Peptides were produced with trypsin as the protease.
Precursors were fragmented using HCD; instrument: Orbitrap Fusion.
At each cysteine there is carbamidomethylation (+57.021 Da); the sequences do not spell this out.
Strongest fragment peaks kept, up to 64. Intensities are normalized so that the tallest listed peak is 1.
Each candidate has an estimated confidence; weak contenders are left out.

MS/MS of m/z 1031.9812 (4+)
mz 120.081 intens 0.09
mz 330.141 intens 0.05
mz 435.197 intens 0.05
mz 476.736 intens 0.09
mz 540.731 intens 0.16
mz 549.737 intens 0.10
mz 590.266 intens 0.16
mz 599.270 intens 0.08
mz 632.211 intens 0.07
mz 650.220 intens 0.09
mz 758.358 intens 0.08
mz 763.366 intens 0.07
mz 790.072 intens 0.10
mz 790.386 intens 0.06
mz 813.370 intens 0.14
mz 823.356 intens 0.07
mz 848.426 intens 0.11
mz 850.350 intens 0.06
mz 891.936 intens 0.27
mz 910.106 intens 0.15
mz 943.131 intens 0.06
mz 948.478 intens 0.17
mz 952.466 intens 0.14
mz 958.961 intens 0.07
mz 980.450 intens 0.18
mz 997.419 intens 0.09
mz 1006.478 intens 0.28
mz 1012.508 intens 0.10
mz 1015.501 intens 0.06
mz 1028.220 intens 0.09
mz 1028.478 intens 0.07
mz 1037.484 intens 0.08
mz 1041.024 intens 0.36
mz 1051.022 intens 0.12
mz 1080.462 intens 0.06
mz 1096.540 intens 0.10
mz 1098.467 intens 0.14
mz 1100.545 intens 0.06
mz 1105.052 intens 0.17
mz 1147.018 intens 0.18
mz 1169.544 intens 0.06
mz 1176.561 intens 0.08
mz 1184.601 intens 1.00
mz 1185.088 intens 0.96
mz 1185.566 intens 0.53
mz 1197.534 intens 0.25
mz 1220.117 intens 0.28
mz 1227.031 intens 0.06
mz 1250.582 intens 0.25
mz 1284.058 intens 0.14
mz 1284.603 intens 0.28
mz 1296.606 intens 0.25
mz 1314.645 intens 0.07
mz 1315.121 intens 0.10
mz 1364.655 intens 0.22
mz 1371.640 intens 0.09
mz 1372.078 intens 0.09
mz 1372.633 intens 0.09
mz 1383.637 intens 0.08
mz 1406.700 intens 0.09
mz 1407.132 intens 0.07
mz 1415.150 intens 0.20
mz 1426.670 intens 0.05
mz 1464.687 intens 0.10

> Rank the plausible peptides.
DYRTGPCFTVVSNQMCQGQLSGIVCTKTLCCATVGR
Confidence: 99%
Next best: none close

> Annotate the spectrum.
823.356 -> y7, 1037.484 -> y9, 1426.670 -> y12, 763.366 -> y13^2, 848.426 -> y15^2, 891.936 -> y16^2, 948.478 -> y17^2, 1012.508 -> y18^2, 1041.024 -> y19^2, 1105.052 -> y20^2, 790.386 -> y21^3, 1250.582 -> y22^2, 1371.640 -> y24^2, 1415.150 -> y25^2, 1464.687 -> y26^2, 435.197 -> b3, 850.350 -> b7, 997.419 -> b8, 1098.467 -> b9, 549.737 -> b9^2, 1197.534 -> b10, 599.270 -> b10^2, 1296.606 -> b11, 1383.637 -> b12, 813.370 -> b14^2, 1096.540 -> y20-NH3^2, 1176.561 -> y21-NH3^2, 1080.462 -> b9-H2O, 540.731 -> b9-H2O^2, 590.266 -> b10-H2O^2, 1169.544 -> a10, 330.141 -> int. SNQ, 120.081 -> imm(F)

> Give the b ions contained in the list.
b3, b7, b8, b9, b10, b11, b12 and b14.